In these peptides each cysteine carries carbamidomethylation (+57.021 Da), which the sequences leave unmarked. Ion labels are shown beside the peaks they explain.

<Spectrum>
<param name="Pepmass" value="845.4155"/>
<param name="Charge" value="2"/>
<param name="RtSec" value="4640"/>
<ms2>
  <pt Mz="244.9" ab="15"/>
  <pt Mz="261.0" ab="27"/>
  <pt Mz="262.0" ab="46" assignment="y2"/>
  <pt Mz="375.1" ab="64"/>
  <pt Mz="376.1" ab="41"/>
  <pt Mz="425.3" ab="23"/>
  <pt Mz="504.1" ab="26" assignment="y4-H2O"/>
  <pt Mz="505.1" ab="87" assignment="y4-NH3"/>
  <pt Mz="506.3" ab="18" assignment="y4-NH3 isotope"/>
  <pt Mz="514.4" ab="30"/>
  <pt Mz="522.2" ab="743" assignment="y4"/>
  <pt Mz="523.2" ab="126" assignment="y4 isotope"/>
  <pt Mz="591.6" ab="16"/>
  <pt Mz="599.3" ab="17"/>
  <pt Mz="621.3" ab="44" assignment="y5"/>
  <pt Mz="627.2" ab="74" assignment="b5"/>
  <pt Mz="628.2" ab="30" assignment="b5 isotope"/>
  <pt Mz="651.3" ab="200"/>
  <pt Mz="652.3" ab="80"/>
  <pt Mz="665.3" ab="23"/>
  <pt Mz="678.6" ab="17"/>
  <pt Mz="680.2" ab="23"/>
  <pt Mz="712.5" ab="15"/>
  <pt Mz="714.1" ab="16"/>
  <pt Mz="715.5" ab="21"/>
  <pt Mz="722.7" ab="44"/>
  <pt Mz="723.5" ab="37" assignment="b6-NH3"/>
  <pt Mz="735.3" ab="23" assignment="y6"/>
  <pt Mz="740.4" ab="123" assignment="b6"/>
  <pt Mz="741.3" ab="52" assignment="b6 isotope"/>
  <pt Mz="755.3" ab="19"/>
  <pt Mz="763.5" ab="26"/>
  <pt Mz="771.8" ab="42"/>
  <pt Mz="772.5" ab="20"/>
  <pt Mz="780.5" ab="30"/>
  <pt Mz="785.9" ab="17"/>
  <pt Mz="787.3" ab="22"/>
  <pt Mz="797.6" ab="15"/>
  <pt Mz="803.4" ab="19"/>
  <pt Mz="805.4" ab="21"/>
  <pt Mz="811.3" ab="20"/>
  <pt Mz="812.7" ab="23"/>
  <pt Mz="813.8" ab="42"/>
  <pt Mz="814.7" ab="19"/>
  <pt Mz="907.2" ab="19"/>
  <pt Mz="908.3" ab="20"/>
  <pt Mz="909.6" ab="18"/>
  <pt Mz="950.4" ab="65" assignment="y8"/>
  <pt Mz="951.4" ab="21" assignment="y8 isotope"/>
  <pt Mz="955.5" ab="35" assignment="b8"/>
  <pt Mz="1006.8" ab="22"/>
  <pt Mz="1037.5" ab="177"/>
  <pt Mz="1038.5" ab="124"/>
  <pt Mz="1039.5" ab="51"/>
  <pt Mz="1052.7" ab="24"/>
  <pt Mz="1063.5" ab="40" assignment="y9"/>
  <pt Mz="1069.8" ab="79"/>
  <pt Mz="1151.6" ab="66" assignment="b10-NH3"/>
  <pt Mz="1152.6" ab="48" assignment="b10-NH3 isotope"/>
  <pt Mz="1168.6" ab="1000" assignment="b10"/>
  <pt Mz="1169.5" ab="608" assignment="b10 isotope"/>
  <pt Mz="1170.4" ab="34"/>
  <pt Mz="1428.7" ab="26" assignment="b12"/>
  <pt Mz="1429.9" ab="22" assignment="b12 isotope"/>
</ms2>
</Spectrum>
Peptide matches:
#1 VHNYIITNNVPYNE (confidence 0.99)
Calculated mass: 1688.8158 Da
Error: +0.4 ppm
Bonds covered: 6 of 13
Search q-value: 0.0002
Protein: Probable phosphoadenosine phosphosulfate reductase (met16, Q10270)

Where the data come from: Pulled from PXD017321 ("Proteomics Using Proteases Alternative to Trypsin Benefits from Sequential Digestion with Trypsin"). Origin (species): Schizosaccharomyces pombe OY26. Sample details: strain: oy26; material: whole cell lysate; extract: in-gel digest with GluC. Digestion: Glu-C. These are CID spectra acquired on LTQ Orbitrap Elite. The fragment scans are low resolution (about ±0.5 m/z).